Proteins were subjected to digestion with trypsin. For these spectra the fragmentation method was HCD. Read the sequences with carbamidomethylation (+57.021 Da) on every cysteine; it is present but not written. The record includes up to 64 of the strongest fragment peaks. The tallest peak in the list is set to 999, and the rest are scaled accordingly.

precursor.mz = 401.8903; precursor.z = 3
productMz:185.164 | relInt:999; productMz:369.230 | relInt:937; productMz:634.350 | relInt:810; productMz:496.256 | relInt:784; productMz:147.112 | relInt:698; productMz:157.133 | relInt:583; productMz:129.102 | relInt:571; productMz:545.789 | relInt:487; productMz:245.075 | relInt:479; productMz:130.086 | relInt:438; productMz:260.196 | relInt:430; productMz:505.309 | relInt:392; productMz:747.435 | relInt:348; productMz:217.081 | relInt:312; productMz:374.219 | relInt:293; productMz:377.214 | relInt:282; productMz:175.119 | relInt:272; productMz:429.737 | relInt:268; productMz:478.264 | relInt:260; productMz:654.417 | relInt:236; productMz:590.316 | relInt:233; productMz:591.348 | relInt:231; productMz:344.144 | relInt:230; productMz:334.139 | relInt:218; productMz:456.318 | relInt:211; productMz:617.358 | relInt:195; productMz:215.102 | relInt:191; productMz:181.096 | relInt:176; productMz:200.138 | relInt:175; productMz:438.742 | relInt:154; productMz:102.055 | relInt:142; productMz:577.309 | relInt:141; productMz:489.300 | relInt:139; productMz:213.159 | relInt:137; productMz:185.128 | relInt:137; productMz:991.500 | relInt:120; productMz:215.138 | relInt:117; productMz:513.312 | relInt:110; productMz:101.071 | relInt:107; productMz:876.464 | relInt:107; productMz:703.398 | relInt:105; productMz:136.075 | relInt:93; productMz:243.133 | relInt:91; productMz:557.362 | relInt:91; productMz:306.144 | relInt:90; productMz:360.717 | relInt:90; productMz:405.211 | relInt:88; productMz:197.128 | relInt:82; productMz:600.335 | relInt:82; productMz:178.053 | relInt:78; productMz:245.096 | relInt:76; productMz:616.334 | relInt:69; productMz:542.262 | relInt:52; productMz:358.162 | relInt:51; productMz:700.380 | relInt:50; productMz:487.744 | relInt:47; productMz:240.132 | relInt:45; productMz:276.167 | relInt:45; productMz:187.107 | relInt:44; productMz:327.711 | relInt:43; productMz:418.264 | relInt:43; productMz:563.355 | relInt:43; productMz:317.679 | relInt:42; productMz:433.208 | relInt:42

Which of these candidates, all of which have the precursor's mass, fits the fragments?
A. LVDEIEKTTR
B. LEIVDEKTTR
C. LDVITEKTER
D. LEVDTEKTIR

The answer is LVDEIEKTTR, option A.

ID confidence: confident
Peak identities:
| m/z | ion |
|---|---|
| 175.119 | y1 |
| 276.167 | y2 |
| 377.214 | y3 |
| 505.309 | y4 |
| 634.350 | y5 |
| 317.679 | y5²⁺ |
| 747.435 | y6 |
| 374.219 | y6²⁺ |
| 438.742 | y7²⁺ |
| 991.500 | y8 |
| 496.256 | y8²⁺ |
| 545.789 | y9²⁺ |
| 213.159 | b2 |
| 616.334 | y5-H2O |
| 429.737 | y7-H2O²⁺ |
| 487.744 | y8-NH3²⁺ |
| 185.164 | a2 |
| 344.144 | internal VDE |
| 358.162 | internal DEI |
| 102.055 | imm E |